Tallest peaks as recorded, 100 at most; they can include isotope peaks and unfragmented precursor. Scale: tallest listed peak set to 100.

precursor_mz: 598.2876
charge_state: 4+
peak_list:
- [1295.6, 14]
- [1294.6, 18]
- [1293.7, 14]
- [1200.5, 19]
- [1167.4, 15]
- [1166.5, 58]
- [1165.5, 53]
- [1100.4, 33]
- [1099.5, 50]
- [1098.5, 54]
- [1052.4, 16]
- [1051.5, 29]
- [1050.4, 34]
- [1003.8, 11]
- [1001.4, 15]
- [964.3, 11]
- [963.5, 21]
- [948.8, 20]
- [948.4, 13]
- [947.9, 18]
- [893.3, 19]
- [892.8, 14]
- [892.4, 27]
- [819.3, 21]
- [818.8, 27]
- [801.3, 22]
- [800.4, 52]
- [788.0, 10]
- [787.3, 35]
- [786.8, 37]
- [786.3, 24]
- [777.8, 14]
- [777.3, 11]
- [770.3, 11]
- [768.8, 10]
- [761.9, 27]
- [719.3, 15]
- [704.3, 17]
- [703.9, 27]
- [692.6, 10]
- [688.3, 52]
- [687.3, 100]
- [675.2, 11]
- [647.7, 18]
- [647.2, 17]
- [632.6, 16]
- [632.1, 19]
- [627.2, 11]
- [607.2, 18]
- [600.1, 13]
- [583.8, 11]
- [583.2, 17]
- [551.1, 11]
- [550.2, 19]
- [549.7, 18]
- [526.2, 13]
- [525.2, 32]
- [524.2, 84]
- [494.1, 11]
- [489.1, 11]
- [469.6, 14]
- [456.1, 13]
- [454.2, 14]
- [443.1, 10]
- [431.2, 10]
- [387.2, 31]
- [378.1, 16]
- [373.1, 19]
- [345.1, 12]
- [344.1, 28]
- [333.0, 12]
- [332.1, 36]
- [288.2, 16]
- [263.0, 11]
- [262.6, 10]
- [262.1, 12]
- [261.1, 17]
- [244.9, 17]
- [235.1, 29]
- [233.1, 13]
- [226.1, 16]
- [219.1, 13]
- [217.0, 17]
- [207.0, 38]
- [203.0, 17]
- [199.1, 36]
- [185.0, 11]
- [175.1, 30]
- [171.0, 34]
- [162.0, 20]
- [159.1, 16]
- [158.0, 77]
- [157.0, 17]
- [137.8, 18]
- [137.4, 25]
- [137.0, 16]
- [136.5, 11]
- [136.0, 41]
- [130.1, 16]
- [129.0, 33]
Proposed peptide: FSDEQFDDIKDSYIYHVLR [0.99]
Precursor mass error: -0.6 ppm; Matched intensity: 45%; Bond coverage: 14 of 18; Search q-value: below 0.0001; Protein: Cobyrinic acid a,c-diamide synthase (Tery_0143, Q11A36); Species: Trichodesmium erythraeum; Observed mass: 2389.121 Da; Residues whose order the peaks leave open: F1-S2, D3-Q5
Peak labels: 175.1: y1+ | 288.2: y2+ | 387.2: y3+ | 524.2: y4+ | 262.6: y4++ | 687.3: y5+ | 344.1: y5++ | 800.4: y6+ | 963.5: y7+ | 1050.4: y8+ | 1165.5: y9+ | 583.2: y9++ | 1293.7: y10+ | 647.2: y10++ | 703.9: y11++ | 818.8: y13++ | 892.4: y14++ | 235.1: b2+ | 607.2: b5+ | 549.7: b9++ | 157.0: y1-H2O+ | 158.0: y1-NH3+ | 217.0: b2-H2O+ | 332.1: b3-H2O+ | 786.8: b13-H2O++ | 207.0: a2+ | 136.0: Y immonium | 525.2: y4+ iso1 | 688.3: y5+ iso1 | 801.3: y6+ iso1 | 964.3: y7+ iso1

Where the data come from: This sample is of Trichodesmium erythraeum IMS101 origin. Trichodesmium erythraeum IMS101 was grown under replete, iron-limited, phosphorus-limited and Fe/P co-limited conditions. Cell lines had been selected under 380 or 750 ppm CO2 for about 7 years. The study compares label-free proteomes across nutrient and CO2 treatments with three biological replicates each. Proteins were cut into peptides with trypsin. Data were collected on Orbitrap Fusion. The fragment scans are low resolution (about ±0.5 m/z).